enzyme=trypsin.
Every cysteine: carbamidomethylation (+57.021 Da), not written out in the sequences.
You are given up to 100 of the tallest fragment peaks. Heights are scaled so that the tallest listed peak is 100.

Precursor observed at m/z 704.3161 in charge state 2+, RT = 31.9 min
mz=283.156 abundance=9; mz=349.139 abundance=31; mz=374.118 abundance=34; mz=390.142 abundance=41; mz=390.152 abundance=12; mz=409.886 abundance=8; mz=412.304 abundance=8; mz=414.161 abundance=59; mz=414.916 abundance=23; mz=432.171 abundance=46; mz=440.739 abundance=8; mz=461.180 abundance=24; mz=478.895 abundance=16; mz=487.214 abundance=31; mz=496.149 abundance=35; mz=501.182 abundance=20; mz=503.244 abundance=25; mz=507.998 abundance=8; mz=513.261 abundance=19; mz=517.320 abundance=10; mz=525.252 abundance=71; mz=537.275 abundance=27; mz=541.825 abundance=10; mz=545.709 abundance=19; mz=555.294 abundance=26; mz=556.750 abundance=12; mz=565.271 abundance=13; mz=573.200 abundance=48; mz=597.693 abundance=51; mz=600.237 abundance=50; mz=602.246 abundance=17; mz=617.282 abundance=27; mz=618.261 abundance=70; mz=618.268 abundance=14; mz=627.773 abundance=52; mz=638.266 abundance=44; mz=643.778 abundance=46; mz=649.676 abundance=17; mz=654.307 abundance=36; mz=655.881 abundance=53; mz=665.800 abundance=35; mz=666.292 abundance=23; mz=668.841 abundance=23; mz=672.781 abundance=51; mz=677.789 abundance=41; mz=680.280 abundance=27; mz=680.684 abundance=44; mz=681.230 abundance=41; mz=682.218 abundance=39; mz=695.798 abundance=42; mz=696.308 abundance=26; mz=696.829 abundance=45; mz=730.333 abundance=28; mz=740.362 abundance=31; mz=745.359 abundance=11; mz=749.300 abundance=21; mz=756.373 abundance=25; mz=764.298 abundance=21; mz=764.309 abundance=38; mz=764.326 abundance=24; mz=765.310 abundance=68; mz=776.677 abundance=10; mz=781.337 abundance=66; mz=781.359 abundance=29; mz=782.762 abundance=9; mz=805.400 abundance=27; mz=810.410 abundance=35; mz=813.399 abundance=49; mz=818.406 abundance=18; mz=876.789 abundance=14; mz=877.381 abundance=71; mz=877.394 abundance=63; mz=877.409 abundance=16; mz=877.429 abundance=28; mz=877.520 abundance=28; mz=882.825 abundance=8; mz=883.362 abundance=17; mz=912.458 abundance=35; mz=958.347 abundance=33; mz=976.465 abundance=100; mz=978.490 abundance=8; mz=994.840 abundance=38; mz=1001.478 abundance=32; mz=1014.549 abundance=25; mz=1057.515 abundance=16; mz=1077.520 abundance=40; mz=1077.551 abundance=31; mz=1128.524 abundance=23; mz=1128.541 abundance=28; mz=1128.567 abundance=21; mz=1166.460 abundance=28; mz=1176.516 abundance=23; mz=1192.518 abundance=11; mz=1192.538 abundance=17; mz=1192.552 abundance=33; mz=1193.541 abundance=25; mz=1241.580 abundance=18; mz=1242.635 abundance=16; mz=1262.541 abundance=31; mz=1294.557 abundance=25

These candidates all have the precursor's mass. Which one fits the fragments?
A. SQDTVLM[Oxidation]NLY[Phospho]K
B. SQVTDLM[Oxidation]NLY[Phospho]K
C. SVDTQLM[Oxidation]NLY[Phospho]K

Option: A; peptide: SQDTVLM[Oxidation]NLY[Phospho]K. Match counts for b and y ions: 8 for A, 5 for B and 4 for C.

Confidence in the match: very strong
Annotation: 390.14 [y2] | 414.16 [b4-H2O] | 432.17 [b4] | 600.24 [y4-NH3] | 617.28 [y4] | 695.80 [parent-NH3++] | 764.31 [y5] | 813.40 [y6-CH4SO] | 877.39 [y6] | 976.47 [y7] | 1001.48 [b9-NH3] | 1077.52 [y8] | 1128.54 [y9-CH4SO] | 1192.54 [y9]